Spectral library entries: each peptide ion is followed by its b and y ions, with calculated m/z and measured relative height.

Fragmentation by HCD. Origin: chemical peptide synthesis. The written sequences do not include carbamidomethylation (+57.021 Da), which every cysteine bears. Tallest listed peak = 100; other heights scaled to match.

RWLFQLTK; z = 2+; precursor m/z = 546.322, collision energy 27
[147.113, 54] "y1"
[248.160, 79] "y2"
[302.174, 4] "b4^2"
[343.188, 2] "b2"
[361.245, 24] "y3"
[366.203, 27] "b5^2"
[422.745, 14] "b6^2"
[456.272, 16] "b3"
[473.269, 32] "b7^2"
[489.303, 8] "y4"
[603.340, 33] "b4"
[636.372, 11] "y5"
[731.399, 81] "b5"
[749.456, 5] "y6"
[844.483, 100] "b6"
[935.535, 16] "y7"
[945.531, 80] "b7"

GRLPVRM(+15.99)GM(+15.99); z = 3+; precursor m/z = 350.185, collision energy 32
[166.053, 72] "y1"
[214.130, 59] "b2"
[223.075, 4] "y2"
[327.214, 100] "b3"
[340.222, 35] "b6^2"
[413.739, 7] "b7^2"
[424.267, 3] "b4"
[442.250, 12] "b8^2"
[523.335, 8] "b5"
[526.211, 8] "y4"

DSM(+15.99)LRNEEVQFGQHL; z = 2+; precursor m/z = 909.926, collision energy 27
[269.161, 100] "y2"
[350.102, 4] "b3"
[397.219, 5] "y3"
[454.241, 37] "y4"
[601.309, 36] "y5"
[609.775, 3] "b10^2"
[619.287, 5] "b5"
[729.368, 14] "y6"
[733.330, 3] "b6"
[775.849, 3] "b13^2"
[828.436, 13] "y7"
[844.378, 72] "b14^2"
[852.412, 53] "y14^2"
[862.372, 7] "b7"
[957.479, 7] "y8"
[991.415, 15] "b8"
[1090.483, 20] "b9"
[1200.564, 3] "y10"
[1218.542, 17] "b10"
[1365.610, 8] "b11"
[1422.632, 5] "b12"
[1550.690, 8] "b13"

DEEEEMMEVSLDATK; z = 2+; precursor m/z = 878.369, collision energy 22
[147.113, 6] "y1"
[245.077, 21] "b2"
[248.160, 12] "y2"
[319.198, 13] "y3"
[374.119, 26] "b3"
[434.225, 28] "y4"
[503.162, 24] "b4"
[547.309, 17] "y5"
[632.205, 44] "b5"
[634.341, 100] "y6"
[733.409, 46] "y7"
[756.334, 16] "y13^2"
[763.245, 38] "b6"
[862.452, 66] "y8"
[894.286, 30] "b7"
[993.492, 76] "y9"
[1023.328, 27] "b8"
[1122.397, 32] "b9"
[1124.533, 55] "y10"
[1209.429, 4] "b10"
[1253.575, 29] "y11"
[1382.618, 16] "y12"
[1511.660, 8] "y13"

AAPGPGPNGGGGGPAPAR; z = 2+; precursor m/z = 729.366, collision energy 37
[143.081, 3] "b2"
[175.119, 23] "y1"
[240.134, 13] "b3"
[343.209, 28] "y3"
[504.254, 35] "y12^2"
[511.299, 8] "y5"
[532.765, 21] "y13^2"
[568.320, 13] "y6"
[581.292, 100] "y14^2"
[609.802, 50] "y15^2"
[625.342, 13] "y7"
[658.329, 76] "y16^2"
[682.363, 22] "y8"
[739.385, 28] "y9"
[796.406, 56] "y10"
[910.449, 23] "y11"
[1007.502, 47] "y12"
[1064.523, 33] "y13"
[1161.576, 14] "y14"
[1218.597, 38] "y15"

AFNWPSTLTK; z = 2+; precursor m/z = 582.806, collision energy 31
[147.113, 4] "y1"
[219.113, 24] "b2"
[248.160, 6] "y2"
[323.692, 1] "y6^2"
[333.156, 22] "b3"
[361.245, 4] "y3"
[416.732, 1] "y7^2"
[462.292, 4] "y4"
[473.753, 1] "y8^2"
[519.235, 3] "b4"
[547.287, 5] "y9^2"
[549.324, 6] "y5"
[616.288, 1] "b5"
[646.377, 100] "y6"
[832.456, 22] "y7"
[946.499, 24] "y8"
[1018.499, 1] "b9"
[1093.568, 1] "y9"

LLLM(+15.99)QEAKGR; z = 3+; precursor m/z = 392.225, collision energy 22
[175.119, 1] "y1"
[180.621, 1] "y3^2"
[216.140, 1] "y4^2"
[227.175, 12] "b2"
[232.140, 1] "y2"
[280.661, 1] "y5^2"
[340.259, 1] "b3"
[344.690, 1] "y6^2"
[360.235, 1] "y3"
[418.208, 14] "y7^2"
[431.272, 2] "y4"
[474.750, 100] "y8^2"
[487.295, 1] "b4"
[531.292, 29] "y9^2"
[560.315, 1] "y5"
[615.353, 1] "b5"
[688.374, 3] "y6"
[744.396, 1] "b6"
[835.409, 1] "y7"

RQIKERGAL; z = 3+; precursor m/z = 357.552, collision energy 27
[132.102, 22] "y1"
[203.139, 3] "y2"
[285.167, 65] "b2"
[328.198, 3] "b5^2"
[337.203, 8] "y6^2"
[398.251, 33] "b3"
[406.248, 4] "b6^2"
[416.262, 15] "y4"
[434.759, 17] "b7^2"
[470.278, 44] "b8^2"
[526.346, 6] "b4"
[545.304, 100] "y5"
[655.389, 3] "b5"
[673.399, 45] "y6"
[786.483, 6] "y7"

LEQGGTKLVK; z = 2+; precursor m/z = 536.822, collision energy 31
[147.113, 63] "y1"
[243.134, 100] "b2"
[246.181, 14] "y2"
[359.265, 9] "y3"
[371.193, 21] "b3"
[415.758, 77] "y8^2"
[480.280, 59] "y9^2"
[645.429, 17] "y6"
[702.451, 92] "y7"
[827.462, 14] "b8"
[830.509, 94] "y8"
[926.531, 24] "b9"
[959.552, 25] "y9"

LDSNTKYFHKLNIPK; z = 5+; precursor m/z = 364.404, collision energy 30
[122.586, 2] "y2^2"
[147.113, 41] "y1"
[229.118, 5] "b2"
[244.166, 100] "y2"
[283.848, 3] "y7^3"
[332.871, 2] "y8^3"
[356.739, 6] "y6^2"
[357.250, 4] "y3"
[425.269, 22] "y7^2"
[463.606, 7] "y11^3"
[471.293, 5] "y4"
[498.803, 9] "y8^2"
[501.621, 5] "y12^3"
[530.631, 5] "y13^3"
[580.335, 14] "y9^2"
[584.377, 14] "y5"
[617.814, 4] "b10^2"
[644.382, 11] "y10^2"
[674.356, 3] "b11^2"
[694.906, 10] "y11^2"
[712.472, 11] "y6"
[849.531, 4] "y7"
[996.599, 2] "y8"

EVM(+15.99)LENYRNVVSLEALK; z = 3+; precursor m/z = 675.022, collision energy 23
[147.113, 9] "y1"
[229.118, 15] "b2"
[260.197, 3] "y2"
[330.700, 1] "y6^2"
[331.234, 4] "y3"
[376.154, 11] "b3"
[380.234, 6] "y7^2"
[460.277, 3] "y4"
[489.238, 2] "b4"
[564.840, 16] "y10^2"
[573.361, 6] "y5"
[583.269, 4] "b9^2"
[618.280, 1] "b5"
[632.803, 7] "b10^2"
[646.372, 26] "y11^2"
[660.393, 54] "y6"
[682.337, 2] "b11^2"
[703.394, 66] "y12^2"
[759.461, 62] "y7"
[767.915, 100] "y13^2"
[824.457, 86] "y14^2"
[858.529, 4] "y8"
[897.975, 63] "y15^2"
[947.509, 4] "y16^2"
[972.572, 6] "y9"

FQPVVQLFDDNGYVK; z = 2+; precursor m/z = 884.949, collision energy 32
[147.113, 14] "y1"
[246.181, 15] "y2"
[276.134, 99] "b2"
[373.187, 6] "b3"
[466.266, 17] "y4"
[472.255, 6] "b4"
[580.309, 72] "y5"
[649.325, 8] "y11^2"
[695.336, 73] "y6"
[747.385, 49] "y13^2"
[810.363, 48] "y7"
[957.431, 85] "y8"
[1070.515, 66] "y9"
[1198.574, 47] "y10"
[1297.642, 81] "y11"
[1396.711, 8] "y12"
[1493.763, 100] "y13"

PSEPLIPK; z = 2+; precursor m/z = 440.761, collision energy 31
[147.113, 19] "y1"
[185.092, 15] "b2"
[244.166, 100] "y2"
[284.197, 3] "y5^2"
[314.135, 20] "b3"
[357.250, 3] "y3"
[411.187, 5] "b4"
[524.271, 23] "b5"
[567.386, 21] "y5"
[637.356, 13] "b6"
[696.429, 7] "y6"
[783.461, 33] "y7"

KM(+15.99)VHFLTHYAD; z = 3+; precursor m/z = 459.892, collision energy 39
[134.045, 100] "y1"
[205.082, 71] "y2"
[256.636, 15] "b4^2"
[276.138, 9] "b2"
[330.170, 21] "b5^2"
[375.206, 10] "b3"
[386.712, 14] "b6^2"
[437.236, 6] "b7^2"
[502.235, 5] "y8^2"
[505.204, 25] "y4"
[505.766, 12] "b8^2"
[512.265, 51] "b4"
[606.252, 11] "y5"
[659.333, 14] "b5"
[719.336, 8] "y6"
[772.417, 14] "b6"
[866.404, 3] "y7"
[873.465, 20] "b7"